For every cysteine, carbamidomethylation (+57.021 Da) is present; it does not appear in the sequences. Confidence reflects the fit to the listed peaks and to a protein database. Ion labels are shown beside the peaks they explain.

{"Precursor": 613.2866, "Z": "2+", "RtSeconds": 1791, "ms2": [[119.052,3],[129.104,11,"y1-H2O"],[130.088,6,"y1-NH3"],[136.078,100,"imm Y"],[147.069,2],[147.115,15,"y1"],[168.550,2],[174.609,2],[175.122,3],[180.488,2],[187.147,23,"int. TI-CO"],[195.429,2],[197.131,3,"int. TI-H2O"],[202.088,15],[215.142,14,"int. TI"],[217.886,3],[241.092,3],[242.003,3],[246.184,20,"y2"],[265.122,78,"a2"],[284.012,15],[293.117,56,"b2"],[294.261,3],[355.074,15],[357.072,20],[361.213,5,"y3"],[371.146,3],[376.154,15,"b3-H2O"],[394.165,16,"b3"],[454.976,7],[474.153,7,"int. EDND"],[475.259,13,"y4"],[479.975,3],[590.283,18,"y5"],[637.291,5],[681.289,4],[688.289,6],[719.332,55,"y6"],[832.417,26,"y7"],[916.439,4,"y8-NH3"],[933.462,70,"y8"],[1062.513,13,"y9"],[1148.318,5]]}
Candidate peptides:
1) YETIEDNDVK (99%)
Mods: none
Molecular formula: C52H80N12O22
Mass error: +6.2 ppm
Intensity explained: 82%
Bond coverage: 9 of 9
Taxon: Homo sapiens
Precursor neutral mass: 1224.559 Da
Order taken from the database: none

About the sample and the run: The sample analysed here came from Homo sapiens. MS/MS fragmentation: HCD.